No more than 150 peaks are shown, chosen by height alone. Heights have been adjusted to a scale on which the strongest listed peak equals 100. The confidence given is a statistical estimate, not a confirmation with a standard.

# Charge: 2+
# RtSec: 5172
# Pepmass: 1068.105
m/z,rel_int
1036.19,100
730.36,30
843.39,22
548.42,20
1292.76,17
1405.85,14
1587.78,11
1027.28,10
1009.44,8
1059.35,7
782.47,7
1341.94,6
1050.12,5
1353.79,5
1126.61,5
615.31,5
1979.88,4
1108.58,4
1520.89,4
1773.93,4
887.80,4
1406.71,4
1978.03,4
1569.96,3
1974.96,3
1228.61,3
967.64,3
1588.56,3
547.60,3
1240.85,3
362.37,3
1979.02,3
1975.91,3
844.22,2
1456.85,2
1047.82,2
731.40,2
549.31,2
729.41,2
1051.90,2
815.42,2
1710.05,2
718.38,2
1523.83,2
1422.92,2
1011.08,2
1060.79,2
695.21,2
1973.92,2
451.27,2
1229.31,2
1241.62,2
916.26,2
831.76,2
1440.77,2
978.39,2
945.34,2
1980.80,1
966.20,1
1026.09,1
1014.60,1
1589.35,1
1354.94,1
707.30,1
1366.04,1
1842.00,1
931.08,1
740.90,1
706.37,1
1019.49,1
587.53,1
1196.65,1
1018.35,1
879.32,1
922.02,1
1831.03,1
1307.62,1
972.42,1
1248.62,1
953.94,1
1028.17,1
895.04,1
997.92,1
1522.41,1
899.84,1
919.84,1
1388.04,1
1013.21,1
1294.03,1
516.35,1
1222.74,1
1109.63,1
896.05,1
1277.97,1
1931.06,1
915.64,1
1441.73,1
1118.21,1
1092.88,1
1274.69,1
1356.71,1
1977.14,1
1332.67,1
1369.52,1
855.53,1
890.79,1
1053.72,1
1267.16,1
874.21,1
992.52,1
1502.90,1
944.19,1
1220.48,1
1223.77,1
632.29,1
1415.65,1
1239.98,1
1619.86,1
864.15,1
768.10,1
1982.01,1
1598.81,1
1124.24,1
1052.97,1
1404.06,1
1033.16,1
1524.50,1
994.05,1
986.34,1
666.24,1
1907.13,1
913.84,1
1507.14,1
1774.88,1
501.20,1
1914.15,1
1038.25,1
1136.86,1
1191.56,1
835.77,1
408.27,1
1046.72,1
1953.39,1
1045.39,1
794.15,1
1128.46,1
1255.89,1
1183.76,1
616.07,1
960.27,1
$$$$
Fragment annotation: b1 362.37; y2 548.42; y2 iso1 549.31; b4 615.31; b5 730.36; b5 iso1 731.40; y4 782.47; a6 815.42; b6 843.39; b6 iso1 844.22; y14^2 887.80; y6 1009.44; b8 1027.28; b8 iso1 1028.17; b9 1126.61; b10 1240.85; y9 1292.76; b11 1353.79; b11 iso1 1354.94; y10 1405.85; y10 iso1 1406.71; y11 1520.89; b13-H2O 1569.96; b13 1587.78; y14 1773.93; y14 iso1 1774.88
Peptide candidates: {"(tmtpro)-GPGVDLPSVNLSM(ox)PK(tmtpro)": "secure"}
Mods: a TMTpro tag on the N-terminus, oxidation on M13 and a TMTpro tag on K15
Elemental formula: C82[13C]14H161N19[15N]4O28S
Calculated mass: 2134.1953 Da
Share of listed intensity explained: 42%
Bonds covered: 9 of 14
Protein: Neuroblast differentiation-associated protein AHNAK (AHNAK, Q09666)
Species: Homo sapiens
Observed mass: 2134.195 Da
Order taken from the database: P2-V4, P7-S8, S12-M13, P14-K15

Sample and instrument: Taxon: Homo sapiens. Sample conditions: material: cultured cells; health: pancreatic ductal adenocarcinoma (KRAS mutant); extract: total peptides (global proteome); multiplexed conditions: SCH772984 1 uM vs vehicle (DMSO), 1 h and 24 h; fraction: 16. Enzyme: trypsin. Mass spectrometer: Orbitrap Fusion Lumos. Fragmentation method: CID. Low-resolution MS/MS; allow 0.5 m/z on fragment masses.